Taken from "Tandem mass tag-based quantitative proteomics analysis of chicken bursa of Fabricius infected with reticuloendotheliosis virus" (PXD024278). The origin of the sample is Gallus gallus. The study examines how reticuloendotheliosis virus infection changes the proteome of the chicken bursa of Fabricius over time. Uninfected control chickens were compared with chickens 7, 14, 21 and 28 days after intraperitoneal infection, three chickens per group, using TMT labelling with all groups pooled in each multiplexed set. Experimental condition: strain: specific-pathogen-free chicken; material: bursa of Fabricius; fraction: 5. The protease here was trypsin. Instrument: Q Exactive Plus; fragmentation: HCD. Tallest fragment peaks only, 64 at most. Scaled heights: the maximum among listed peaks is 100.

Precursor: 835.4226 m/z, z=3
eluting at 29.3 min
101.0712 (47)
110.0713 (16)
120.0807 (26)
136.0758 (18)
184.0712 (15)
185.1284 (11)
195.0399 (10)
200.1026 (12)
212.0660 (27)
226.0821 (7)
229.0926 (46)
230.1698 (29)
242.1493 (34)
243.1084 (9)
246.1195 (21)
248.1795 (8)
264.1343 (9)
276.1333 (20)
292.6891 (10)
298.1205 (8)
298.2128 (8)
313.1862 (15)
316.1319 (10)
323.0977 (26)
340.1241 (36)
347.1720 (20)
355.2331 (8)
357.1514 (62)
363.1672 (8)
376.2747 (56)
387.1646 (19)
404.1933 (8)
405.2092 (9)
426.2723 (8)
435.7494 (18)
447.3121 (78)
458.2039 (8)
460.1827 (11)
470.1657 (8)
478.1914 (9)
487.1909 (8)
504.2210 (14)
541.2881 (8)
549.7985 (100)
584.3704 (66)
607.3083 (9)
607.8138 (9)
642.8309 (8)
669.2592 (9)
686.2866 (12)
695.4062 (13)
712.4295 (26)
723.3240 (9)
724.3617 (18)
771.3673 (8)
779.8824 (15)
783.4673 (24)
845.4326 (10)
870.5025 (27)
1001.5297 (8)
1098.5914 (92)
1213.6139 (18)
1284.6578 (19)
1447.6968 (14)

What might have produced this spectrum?
NNQFQALLQYADPMSAQHAK[+229.1629]
Posterior probability: 99%

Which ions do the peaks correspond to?
376.2747 y1, 447.3121 y2, 584.3704 y3, 292.6891 y3^2+, 712.4295 y4, 783.4673 y5, 870.5025 y6, 435.7494 y6^2+, 1001.5297 y7, 1098.5914 y8, 549.7985 y8^2+, 1213.6139 y9, 607.3083 y9^2+, 1284.6578 y10, 642.8309 y10^2+, 724.3617 y11^2+, 229.0926 b2, 357.1514 b3, 504.2210 b4, 695.4062 y4-NH3, 541.2881 y8-NH3^2+, 779.8824 y12-NH3^2+, 212.0660 b2-NH3, 340.1241 b3-NH3, 487.1909 b4-NH3, 686.2866 b6-NH3, 185.1284 internal AL, 200.1026 internal QA, 242.1493 internal LQ, 243.1084 internal NQ, 276.1333 internal QF, 298.1205 internal PMS-H2O, 298.2128 internal ALL, 313.1862 internal QAL, 316.1319 internal PMS, 347.1720 internal FQA, 355.2331 internal LLQ, 363.1672 internal QYA, 404.1933 internal QFQ, 405.2092 internal LQY, 426.2723 internal QALL, 478.1914 internal QYAD, 101.0712 imm Q, 110.0713 imm H, 120.0807 imm F, 136.0758 imm Y, 230.1698 intact tag, 607.8138 y9^2+ isotope

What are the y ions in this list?
y1, y2, y3, y4, y5, y6, y7, y8, y9, y10 and y11.

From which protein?
Polypyrimidine tract-binding protein 1 (PTBP1, A0A8V1ABY0), residues 219 to 238 (not unique: other genes encoding it, 1).